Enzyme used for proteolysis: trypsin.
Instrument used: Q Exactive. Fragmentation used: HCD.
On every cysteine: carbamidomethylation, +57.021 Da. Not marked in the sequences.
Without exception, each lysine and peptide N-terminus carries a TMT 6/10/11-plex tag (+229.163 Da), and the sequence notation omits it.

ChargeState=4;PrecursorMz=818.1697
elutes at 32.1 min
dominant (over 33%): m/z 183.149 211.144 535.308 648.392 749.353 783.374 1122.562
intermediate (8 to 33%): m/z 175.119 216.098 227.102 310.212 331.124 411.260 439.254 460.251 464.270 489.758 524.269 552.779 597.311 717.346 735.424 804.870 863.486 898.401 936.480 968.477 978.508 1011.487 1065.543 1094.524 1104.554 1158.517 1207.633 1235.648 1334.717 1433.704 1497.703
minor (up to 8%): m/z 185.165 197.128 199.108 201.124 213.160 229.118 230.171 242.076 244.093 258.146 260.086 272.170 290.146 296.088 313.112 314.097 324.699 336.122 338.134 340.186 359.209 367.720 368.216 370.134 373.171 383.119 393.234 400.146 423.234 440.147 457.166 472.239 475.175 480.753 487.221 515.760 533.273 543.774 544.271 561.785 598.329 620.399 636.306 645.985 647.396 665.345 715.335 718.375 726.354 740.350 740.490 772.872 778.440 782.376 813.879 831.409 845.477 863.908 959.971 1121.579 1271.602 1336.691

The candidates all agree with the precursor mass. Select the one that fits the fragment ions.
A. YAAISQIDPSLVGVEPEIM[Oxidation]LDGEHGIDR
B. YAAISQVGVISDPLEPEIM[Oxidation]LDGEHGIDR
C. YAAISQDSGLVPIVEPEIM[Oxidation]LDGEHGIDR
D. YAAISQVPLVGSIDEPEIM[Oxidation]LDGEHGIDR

Choice C (YAAISQDSGLVPIVEPEIM[Oxidation]LDGEHGIDR).

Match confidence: almost certain
Annotation:
648.392  b4
1122.562  b9
183.149  int. PI-CO
211.144  int. PI
749.353  y13^2+
535.308  b3
783.374  y7
439.254  int. PIVE
735.424  b5
310.212  int. LVP
1433.704  y13-CH4SO
1235.648  b10
968.477  y17^2+
1497.703  y13
331.124  int. SQD
898.401  y8
978.508  b7
1011.487  y9
1094.524  y10-CH4SO
597.311  y5
863.486  b6
227.102  int. EP
1158.517  y10
804.870  y14-H2O^2+
460.251  y4
936.480  y17-CH4SO^2+
464.270  b2
175.119  y1
1334.717  b11
1065.543  b8
216.098  int. SQ
1104.554  b9-H2O
340.186  int. PEI
813.879  y14^2+
244.093  int. QD
229.118  int. VE
393.234  b1
636.306  y11^2+
845.477  b6-H2O
715.335  int. PEIM[Oxidation]LD
1271.602  y11
620.399  a4
197.128  int. VP
313.112  int. SQD-H2O
290.146  y2
242.076  int. DSG-H2O
487.221  int. PEIM[Oxidation]
740.350  y13-H2O^2+
645.985  y17^3+
199.108  int. EP-CO
185.165  int. LV-CO
959.971  y17-NH3^2+
213.160  int. LV
230.171  cleaved tag
201.124  int. IS
260.086  int. DSG
258.146  int. SGL
726.354  y6
373.171  int. DSGL